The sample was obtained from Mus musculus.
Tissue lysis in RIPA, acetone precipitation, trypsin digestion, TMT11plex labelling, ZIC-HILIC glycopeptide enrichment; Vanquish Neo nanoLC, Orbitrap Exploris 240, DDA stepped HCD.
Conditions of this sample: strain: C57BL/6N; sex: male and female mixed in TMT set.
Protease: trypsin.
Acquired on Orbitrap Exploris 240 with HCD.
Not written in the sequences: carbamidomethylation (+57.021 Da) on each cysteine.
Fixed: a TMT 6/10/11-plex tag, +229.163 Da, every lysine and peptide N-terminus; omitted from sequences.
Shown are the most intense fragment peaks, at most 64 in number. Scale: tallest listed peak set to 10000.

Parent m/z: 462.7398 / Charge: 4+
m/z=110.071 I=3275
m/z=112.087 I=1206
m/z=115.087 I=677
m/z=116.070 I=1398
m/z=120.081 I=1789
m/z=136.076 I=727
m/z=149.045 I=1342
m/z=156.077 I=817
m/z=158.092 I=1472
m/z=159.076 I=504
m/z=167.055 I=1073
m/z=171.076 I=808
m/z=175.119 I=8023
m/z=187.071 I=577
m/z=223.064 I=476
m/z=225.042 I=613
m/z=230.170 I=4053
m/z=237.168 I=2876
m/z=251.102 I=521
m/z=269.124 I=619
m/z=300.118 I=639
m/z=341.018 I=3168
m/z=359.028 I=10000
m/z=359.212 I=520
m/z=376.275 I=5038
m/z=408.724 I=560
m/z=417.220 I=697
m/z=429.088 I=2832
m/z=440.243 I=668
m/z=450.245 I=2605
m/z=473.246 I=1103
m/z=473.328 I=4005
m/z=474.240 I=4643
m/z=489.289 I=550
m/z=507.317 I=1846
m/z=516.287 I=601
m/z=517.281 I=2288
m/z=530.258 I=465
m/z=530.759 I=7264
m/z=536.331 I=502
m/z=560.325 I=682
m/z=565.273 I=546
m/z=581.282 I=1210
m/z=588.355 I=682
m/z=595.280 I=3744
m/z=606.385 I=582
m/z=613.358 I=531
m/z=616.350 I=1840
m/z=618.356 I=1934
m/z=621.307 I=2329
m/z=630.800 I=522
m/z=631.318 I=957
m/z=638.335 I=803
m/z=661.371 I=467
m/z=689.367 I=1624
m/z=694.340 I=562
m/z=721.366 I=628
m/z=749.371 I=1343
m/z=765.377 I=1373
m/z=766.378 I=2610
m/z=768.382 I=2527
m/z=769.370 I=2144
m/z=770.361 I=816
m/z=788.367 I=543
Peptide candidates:
1) RTAEEEDEADPK - confident
Formula: C71[13C]8H128N18[15N]2O30; Calculated monoisotopic mass: 1846.9314 Da; Precursor error: -0.7 ppm; Explained intensity: 28%; Backbone bonds with an ion: 8 of 11; Source protein: Parathymosin (Ptms, Q9D0J8); Observed mass: 1846.930 Da; Stretches of unproven order: R1-E4
Peak identities: y1+ = 376.275, y2+ = 473.328, y2++ = 237.168, y3+ = 588.355, y8++ = 581.282, b5++ = 408.724, b6++ = 473.246, b7++ = 530.759, b8++ = 595.280, b9++ = 630.800, immonium R-NH3 = 112.087, intact tag = 230.170